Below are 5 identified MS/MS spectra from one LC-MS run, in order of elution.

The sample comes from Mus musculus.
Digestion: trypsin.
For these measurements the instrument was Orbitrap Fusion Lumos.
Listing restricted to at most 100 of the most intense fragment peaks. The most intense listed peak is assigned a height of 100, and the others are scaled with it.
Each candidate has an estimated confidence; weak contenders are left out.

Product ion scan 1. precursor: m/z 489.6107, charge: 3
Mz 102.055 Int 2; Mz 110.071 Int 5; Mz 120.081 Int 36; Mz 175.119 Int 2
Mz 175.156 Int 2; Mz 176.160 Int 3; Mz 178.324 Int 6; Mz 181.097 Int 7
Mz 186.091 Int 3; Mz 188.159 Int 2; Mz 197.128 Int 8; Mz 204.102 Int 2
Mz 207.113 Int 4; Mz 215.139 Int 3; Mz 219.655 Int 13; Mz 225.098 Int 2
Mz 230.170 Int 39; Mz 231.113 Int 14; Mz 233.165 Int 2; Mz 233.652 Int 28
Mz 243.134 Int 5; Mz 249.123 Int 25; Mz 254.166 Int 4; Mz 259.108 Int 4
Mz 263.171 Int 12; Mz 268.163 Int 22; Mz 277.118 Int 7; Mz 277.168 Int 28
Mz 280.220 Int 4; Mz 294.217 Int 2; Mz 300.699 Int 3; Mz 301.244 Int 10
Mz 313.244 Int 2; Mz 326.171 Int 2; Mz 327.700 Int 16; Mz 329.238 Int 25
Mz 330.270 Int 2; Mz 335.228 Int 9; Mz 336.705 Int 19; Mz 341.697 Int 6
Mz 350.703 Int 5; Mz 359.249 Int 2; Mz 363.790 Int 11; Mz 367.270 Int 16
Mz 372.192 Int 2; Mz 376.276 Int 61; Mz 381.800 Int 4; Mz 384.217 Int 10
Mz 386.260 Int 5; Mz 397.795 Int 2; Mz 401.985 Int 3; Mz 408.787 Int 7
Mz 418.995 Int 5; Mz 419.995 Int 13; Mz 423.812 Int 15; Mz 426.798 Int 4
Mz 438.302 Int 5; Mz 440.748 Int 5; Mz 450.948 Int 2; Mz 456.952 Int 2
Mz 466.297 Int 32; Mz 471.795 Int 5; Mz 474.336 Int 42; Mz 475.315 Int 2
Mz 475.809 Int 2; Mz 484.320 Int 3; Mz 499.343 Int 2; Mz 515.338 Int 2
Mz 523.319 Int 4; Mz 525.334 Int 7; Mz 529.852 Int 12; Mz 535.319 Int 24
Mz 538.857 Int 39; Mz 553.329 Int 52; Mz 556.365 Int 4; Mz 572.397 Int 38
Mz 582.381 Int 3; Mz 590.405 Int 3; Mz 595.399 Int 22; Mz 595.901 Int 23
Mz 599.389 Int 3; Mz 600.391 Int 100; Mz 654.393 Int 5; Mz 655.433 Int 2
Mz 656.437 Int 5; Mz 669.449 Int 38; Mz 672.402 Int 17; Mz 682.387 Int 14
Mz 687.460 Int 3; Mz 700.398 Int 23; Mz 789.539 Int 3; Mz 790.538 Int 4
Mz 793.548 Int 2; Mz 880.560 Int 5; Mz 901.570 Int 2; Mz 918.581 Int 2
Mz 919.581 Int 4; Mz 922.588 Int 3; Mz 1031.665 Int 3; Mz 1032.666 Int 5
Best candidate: (tmt)-VHSFPT(ph)LK(tmt) (prob. 99%)
Peak identities: imm H (110.071) | imm F (120.081) | int. HS (225.098) | cleaved tag (230.170) | b2²⁺ (233.652) | b3-H2O²⁺ (268.163) | b3²⁺ (277.168) | a1 (301.244) | b1 (329.238) | y4-H3PO4²⁺ (335.228) | b4-H2O²⁺ (341.697) | b4²⁺ (350.703) | y1-NH3 (359.249) | y1 (376.276) | y4²⁺ (384.217) | a2 (438.302) | b6-H3PO4²⁺ (440.748) | prec-H3PO4³⁺ (456.952) | b2 (466.297) | a3 (525.334) | b3-H2O (535.319) | b3 (553.329) | y3-H3PO4 (572.397) | y4-H3PO4 (669.449) | a4 (672.402) | b4-H2O (682.387) | b4 (700.398)

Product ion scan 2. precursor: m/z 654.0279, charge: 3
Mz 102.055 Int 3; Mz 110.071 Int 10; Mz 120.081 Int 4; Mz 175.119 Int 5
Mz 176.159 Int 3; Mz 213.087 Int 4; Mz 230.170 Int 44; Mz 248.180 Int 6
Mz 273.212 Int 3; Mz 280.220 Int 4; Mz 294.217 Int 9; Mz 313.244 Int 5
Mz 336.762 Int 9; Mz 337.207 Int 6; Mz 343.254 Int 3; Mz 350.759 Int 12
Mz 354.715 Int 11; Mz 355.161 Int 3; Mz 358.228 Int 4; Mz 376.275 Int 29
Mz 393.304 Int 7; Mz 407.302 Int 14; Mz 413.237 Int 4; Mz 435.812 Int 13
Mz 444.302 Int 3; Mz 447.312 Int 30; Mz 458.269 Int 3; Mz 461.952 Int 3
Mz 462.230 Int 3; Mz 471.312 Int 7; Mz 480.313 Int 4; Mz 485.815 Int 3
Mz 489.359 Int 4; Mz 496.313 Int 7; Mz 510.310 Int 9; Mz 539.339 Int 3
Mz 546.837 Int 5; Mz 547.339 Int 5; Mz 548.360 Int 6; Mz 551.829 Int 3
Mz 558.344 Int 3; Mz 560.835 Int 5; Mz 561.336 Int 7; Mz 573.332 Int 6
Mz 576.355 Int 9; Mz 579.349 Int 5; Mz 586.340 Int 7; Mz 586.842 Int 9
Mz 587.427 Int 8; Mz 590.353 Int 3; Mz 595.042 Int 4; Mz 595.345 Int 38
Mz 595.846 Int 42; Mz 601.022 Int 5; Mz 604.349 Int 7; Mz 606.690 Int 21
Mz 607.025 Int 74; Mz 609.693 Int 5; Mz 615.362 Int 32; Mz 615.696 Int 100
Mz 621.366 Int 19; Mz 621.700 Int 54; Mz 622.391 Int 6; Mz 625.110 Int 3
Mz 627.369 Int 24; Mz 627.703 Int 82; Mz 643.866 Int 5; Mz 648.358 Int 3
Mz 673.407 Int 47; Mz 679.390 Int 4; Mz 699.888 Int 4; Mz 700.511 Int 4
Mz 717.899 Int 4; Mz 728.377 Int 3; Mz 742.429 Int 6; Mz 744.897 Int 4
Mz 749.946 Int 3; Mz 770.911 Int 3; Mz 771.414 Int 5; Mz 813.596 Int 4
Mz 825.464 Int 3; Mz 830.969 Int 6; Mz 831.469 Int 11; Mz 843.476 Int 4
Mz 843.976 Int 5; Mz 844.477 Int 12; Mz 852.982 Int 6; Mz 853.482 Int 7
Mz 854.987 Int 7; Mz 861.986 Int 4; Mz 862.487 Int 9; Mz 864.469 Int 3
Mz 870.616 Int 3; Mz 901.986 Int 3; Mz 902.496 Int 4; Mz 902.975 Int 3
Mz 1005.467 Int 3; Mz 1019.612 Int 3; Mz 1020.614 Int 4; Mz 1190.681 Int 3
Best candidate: (tmt)-K(tmt)LLGC(mmts)TS(ph)PEAK(tmt) (prob. 95%)
Peak identities: imm E (102.055) | cleaved tag (230.170) | b1²⁺ (294.217) | y4²⁺ (337.207) | b2²⁺ (350.759) | y1 (376.275) | b3²⁺ (407.302) | b4²⁺ (435.812) | y2 (447.312) | y6-H2O²⁺ (462.230) | b5²⁺ (510.310) | b6-H2O²⁺ (551.829) | y3-H2O (558.344) | b6²⁺ (560.835) | y3 (576.355) | b1 (587.427) | b7-H3PO4²⁺ (595.345) | b7-H3PO4²⁺+i (595.846) | prec-H3PO4³⁺ (621.366) | b8-H3PO4²⁺ (643.866) | y4 (673.407) | b2 (700.511) | y5-H3PO4 (742.429) | b3 (813.596) | y6-H3PO4 (843.476) | b4 (870.616) | b5 (1019.612) | b5+i (1020.614)

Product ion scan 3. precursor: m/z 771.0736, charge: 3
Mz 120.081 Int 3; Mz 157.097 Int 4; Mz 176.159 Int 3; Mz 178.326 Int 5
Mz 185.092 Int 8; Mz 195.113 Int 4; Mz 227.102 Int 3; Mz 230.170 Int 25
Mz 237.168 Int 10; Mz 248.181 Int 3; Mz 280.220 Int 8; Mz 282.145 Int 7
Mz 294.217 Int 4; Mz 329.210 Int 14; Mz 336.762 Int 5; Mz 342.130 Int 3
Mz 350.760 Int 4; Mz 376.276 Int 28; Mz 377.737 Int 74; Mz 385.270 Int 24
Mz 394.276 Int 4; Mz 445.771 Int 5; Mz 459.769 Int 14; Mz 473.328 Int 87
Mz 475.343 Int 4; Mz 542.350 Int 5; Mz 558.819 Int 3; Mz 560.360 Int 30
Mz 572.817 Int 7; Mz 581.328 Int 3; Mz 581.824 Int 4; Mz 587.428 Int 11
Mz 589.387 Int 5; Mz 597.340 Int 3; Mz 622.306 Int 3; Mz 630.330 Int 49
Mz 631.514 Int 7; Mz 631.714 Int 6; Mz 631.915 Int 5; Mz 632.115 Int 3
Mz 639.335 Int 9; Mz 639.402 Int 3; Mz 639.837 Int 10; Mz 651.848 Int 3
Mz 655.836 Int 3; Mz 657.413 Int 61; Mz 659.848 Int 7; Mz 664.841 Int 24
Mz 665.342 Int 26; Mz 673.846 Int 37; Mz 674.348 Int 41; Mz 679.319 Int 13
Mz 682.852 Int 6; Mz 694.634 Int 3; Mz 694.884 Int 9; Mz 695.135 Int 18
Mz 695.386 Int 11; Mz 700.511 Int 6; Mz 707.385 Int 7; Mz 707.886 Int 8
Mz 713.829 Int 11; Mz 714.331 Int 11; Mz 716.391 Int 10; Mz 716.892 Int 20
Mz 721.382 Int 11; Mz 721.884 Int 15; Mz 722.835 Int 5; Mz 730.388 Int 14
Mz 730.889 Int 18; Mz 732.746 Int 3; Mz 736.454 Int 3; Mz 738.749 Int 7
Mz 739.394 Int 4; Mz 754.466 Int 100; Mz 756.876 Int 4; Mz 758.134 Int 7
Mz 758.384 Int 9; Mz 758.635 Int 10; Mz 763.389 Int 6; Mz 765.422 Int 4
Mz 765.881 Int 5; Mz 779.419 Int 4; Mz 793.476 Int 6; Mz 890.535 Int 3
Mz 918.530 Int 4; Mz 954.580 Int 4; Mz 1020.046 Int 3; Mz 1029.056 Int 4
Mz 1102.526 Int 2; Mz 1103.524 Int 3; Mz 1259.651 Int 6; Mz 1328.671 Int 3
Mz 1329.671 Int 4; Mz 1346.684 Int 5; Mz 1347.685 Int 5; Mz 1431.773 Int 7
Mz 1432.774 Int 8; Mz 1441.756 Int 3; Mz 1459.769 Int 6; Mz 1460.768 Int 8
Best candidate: (tmt)-K(tmt)LS(ph)C(mmts)PEDSLPPSPK(tmt) (prob. 99%)
Peak identities: int. PS-CO (157.097) | int. PS (185.092) | int. PP (195.113) | int. PE (227.102) | cleaved tag (230.170) | y2²⁺ (237.168) | int. PPS (282.145) | b1²⁺ (294.217) | y4²⁺ (329.210) | int. PED (342.130) | b2²⁺ (350.760) | y1 (376.276) | y5²⁺ (377.737) | b3-H3PO4²⁺ (385.270) | b4-H3PO4²⁺ (459.769) | y2 (473.328) | y3-H2O (542.350) | y3 (560.360) | b6-H3PO4²⁺ (572.817) | b1 (587.428) | b7-H3PO4²⁺ (630.330) | y4-H2O (639.402) | y10-NH3²⁺ (639.837) | y4 (657.413) | b8-H3PO4²⁺ (673.846) | b8-H3PO4²⁺+i (674.348) | b7²⁺ (679.319) | b2 (700.511) | b8-H2O²⁺ (713.829) | b8-H2O²⁺+i (714.331) | b8²⁺ (722.835) | b9-H3PO4²⁺ (730.388) | b9-H3PO4²⁺+i (730.889) | y5-H2O (736.454) | y5 (754.466) | b4-H3PO4 (918.530) | y7 (954.580) | b7-H3PO4 (1259.651) | b8-H3PO4 (1346.684) | b8-H3PO4+i (1347.685) | b9-H3PO4 (1459.769) | b9-H3PO4+i (1460.768)

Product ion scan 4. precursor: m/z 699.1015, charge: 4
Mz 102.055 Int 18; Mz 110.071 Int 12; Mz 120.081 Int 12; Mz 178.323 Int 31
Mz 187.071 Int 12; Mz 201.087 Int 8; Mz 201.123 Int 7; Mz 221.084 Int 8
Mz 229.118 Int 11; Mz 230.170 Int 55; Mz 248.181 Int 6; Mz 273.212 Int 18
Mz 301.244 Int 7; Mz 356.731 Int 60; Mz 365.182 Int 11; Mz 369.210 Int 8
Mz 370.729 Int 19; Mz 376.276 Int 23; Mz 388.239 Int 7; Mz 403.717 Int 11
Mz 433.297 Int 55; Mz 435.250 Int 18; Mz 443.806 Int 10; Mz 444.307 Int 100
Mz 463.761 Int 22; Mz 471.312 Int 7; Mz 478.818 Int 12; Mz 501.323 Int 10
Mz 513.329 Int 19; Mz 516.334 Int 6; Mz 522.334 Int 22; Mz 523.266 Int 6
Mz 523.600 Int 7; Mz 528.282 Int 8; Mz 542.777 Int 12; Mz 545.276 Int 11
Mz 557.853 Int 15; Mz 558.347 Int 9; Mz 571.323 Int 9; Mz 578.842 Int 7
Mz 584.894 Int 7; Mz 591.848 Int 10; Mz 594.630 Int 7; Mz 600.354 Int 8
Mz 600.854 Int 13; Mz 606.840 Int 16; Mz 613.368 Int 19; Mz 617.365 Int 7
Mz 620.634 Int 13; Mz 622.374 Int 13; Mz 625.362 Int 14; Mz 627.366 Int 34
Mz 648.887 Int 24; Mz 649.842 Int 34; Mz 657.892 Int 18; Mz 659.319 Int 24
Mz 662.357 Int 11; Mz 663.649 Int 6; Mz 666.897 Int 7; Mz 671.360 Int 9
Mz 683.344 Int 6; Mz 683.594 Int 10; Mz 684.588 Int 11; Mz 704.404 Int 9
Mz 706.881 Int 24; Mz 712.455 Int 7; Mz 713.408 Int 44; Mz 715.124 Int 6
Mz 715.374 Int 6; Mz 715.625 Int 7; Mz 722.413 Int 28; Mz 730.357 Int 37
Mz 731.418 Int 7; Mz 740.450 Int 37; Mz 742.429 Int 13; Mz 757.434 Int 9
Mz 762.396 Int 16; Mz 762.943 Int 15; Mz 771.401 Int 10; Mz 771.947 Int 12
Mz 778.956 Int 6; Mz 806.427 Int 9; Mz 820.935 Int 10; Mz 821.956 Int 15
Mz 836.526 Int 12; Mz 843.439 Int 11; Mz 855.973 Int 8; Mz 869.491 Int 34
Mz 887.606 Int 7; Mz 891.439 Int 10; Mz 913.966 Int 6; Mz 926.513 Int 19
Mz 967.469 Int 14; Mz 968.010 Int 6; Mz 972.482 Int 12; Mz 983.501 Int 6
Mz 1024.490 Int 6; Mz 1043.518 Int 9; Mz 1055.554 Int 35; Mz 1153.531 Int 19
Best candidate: (tmt)-ASLGS(ph)LEGEVEAEASS(ph)PK(tmt)GK(tmt) (prob. 95%)
Peak identities: imm E (102.055) | int. EG (187.071) | int. EA (201.087) | int. SL (201.123) | int. EV (229.118) | cleaved tag (230.170) | a1 (273.212) | y1 (376.276) | b2 (388.239) | y2 (433.297) | y4²⁺ (444.307) | y5-H3PO4²⁺ (478.818) | b3 (501.323) | y6-H3PO4²⁺ (522.334) | y7-H3PO4²⁺ (557.853) | b4 (558.347) | y6²⁺ (571.323) | y7²⁺ (606.840) | y8-H3PO4²⁺ (622.374) | b5-H3PO4 (627.366) | y9-H3PO4²⁺ (657.892) | y8-H2O²⁺ (662.357) | y8²⁺ (671.360) | y9²⁺ (706.881) | y10-H3PO4²⁺ (722.413) | b6-H3PO4 (740.450) | y10-H2O²⁺ (762.396) | y10²⁺ (771.401) | y11-H3PO4²⁺ (771.947) | y11²⁺ (820.935) | b7-H3PO4 (869.491) | y4 (887.606) | y13²⁺ (913.966) | b8-H3PO4 (926.513) | b7 (967.469) | b8 (1024.490) | b9-H3PO4 (1055.554) | b9 (1153.531)

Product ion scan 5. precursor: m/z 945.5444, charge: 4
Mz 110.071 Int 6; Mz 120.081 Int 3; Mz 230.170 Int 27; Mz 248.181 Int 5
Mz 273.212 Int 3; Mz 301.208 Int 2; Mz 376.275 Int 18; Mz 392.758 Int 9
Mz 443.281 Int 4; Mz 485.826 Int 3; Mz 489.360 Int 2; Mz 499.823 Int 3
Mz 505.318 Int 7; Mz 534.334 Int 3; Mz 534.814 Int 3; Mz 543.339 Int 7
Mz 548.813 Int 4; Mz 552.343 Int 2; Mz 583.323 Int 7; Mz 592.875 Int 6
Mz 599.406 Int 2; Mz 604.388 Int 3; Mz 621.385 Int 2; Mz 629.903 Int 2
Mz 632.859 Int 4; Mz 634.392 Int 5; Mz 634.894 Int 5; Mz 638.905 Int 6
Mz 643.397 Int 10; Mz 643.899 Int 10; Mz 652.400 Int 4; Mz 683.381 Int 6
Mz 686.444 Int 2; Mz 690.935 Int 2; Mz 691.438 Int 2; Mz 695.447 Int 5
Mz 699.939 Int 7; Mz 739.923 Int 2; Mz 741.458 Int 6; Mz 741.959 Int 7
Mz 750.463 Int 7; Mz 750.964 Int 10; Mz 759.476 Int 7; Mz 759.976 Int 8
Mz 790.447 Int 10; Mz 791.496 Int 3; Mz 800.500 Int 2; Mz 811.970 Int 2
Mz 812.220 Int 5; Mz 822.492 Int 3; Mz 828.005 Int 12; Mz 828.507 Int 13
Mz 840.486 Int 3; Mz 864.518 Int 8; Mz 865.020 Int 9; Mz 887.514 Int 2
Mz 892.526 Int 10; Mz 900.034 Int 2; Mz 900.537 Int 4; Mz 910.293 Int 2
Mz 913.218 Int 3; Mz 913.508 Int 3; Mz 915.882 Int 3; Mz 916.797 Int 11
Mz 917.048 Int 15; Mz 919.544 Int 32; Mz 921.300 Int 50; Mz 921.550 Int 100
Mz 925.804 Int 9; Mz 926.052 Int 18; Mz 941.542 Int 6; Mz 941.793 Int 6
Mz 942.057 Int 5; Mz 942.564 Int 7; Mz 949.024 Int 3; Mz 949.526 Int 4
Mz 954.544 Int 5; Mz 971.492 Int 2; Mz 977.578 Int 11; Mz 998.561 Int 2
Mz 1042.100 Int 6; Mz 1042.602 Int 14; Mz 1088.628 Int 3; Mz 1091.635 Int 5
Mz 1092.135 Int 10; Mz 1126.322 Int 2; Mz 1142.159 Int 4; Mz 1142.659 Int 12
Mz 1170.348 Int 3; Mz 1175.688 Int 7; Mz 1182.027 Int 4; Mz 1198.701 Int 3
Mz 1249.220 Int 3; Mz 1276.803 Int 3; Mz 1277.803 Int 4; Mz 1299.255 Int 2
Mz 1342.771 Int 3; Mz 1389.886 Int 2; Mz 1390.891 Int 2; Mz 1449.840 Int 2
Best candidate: (tmt)-AGK(tmt)S(ph)TISVTLTVEAVEHQIK(tmt)PAFVEK(tmt) (prob. 95%)
Peak identities: imm H (110.071) | imm F (120.081) | cleaved tag (230.170) | a1 (273.212) | b1 (301.208) | y1 (376.275) | b4-H3PO4²⁺ (392.758) | b5-H3PO4²⁺ (443.281) | b6-H3PO4²⁺ (499.823) | y2 (505.318) | b7-H3PO4²⁺ (543.339) | b6²⁺ (548.813) | y10³⁺ (552.343) | b7-H2O²⁺ (583.323) | b8-H3PO4²⁺ (592.875) | int. QIK(tmt) (599.406) | y3 (604.388) | y7-H2O²⁺ (629.903) | b8-H2O²⁺ (632.859) | y7²⁺ (638.905) | b9-H3PO4²⁺ (643.397) | b9-H3PO4²⁺+i (643.899) | b9-H2O²⁺ (683.381) | y8-H2O²⁺ (686.444) | y8²⁺ (695.447) | b10-H3PO4²⁺ (699.939) | b10-H2O²⁺ (739.923) | b11-H3PO4²⁺ (750.463) | y9-NH3²⁺ (750.964) | y9²⁺ (759.476) | y9²⁺+i (759.976) | b11-H2O²⁺ (790.447) | y5 (822.492) | y10²⁺ (828.005) | y10²⁺+i (828.507) | b13-H3PO4²⁺ (864.518) | b13-H3PO4²⁺+i (865.020) | y11²⁺ (892.526) | b14-H3PO4²⁺ (900.034) | b14-H3PO4²⁺+i (900.537) | b13²⁺ (913.508) | y6 (919.544) | y12²⁺ (942.057) | y12²⁺+i (942.564) | b14²⁺ (949.024) | b14²⁺+i (949.526) | y13²⁺ (977.578) | b15²⁺ (998.561) | y14²⁺ (1042.100) | y14²⁺+i (1042.602) | y15²⁺ (1091.635) | y15²⁺+i (1092.135) | y16²⁺ (1142.159) | y16²⁺+i (1142.659) | y17²⁺ (1198.701) | y18²⁺ (1249.220) | y7 (1276.803) | y8 (1389.886) | y8+i (1390.891)